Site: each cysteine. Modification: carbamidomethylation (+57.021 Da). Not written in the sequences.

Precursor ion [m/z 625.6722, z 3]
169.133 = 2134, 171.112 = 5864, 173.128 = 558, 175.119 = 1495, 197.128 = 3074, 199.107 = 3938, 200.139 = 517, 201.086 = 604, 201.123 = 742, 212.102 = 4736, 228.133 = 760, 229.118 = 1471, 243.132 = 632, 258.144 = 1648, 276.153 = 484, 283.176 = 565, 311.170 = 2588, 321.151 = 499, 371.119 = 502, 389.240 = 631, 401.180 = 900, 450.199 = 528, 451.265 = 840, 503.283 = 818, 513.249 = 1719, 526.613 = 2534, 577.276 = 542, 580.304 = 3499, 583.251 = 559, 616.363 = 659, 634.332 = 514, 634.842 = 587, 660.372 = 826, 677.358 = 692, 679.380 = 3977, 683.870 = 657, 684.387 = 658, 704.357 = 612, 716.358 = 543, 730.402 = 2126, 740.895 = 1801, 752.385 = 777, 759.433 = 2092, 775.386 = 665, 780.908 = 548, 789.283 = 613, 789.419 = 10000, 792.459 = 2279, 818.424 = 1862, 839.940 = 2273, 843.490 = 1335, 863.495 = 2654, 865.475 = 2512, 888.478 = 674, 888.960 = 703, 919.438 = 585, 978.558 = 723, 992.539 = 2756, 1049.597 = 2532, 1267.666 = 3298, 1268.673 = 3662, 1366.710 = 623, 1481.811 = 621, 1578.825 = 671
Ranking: unassigned

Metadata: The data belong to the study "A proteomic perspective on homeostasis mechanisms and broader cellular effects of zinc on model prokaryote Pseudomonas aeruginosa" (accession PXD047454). Taxonomy: Pseudomonas aeruginosa PAO1. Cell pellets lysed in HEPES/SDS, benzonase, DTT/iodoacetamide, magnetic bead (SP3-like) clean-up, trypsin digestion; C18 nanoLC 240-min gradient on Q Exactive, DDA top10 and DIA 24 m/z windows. Enzymatic digestion was performed using trypsin. Run on Q Exactive.